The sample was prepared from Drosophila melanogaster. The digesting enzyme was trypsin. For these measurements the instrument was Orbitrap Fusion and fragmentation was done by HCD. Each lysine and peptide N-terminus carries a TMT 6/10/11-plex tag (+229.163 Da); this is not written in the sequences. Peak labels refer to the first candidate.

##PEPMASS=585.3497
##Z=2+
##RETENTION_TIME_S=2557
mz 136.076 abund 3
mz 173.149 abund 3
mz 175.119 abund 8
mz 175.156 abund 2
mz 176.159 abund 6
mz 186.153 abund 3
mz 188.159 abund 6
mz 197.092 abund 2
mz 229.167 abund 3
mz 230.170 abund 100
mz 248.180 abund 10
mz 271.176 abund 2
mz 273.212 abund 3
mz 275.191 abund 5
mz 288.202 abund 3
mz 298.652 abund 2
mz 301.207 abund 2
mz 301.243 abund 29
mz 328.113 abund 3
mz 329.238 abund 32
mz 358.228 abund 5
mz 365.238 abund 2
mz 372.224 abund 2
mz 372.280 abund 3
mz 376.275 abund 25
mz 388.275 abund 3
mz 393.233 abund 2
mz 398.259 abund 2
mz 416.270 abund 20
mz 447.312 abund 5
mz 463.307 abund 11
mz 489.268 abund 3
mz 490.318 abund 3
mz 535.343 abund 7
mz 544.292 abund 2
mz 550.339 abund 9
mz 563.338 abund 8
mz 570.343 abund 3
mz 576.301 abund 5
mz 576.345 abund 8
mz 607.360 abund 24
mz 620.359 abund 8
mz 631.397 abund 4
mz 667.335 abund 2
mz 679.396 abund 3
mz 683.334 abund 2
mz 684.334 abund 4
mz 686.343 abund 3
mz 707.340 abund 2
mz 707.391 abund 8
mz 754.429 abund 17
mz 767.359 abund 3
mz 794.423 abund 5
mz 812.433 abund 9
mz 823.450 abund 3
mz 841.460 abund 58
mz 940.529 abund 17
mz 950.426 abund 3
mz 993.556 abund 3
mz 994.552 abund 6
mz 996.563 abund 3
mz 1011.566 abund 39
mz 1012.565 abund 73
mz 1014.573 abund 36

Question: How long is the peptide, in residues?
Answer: It contains 7 residues.

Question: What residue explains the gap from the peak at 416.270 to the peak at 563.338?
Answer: The match is phenylalanine (F): gap 147.068, residue mass 147.068.

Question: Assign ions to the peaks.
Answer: 230.170 (tag ion), 841.460 (y6), 329.238 (b1), 301.243 (a1), 376.275 (y1), 607.360 (y4), 416.270 (b2), 754.429 (y5), 463.307 (y2), 550.339 (y3), 563.338 (b3), 620.359 (b4), 707.391 (b5), 576.345 (parent-H2O^2), 535.343 (a3), 794.423 (b6), 679.396 (a5), 823.450 (y6-H2O), 388.275 (a2), 398.259 (b2-H2O)

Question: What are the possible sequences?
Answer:
- VSFGSSK, probability 99%

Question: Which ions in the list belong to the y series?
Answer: y1, y2, y3, y4, y5 and y6.

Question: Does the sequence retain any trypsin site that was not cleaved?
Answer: No missed cleavages.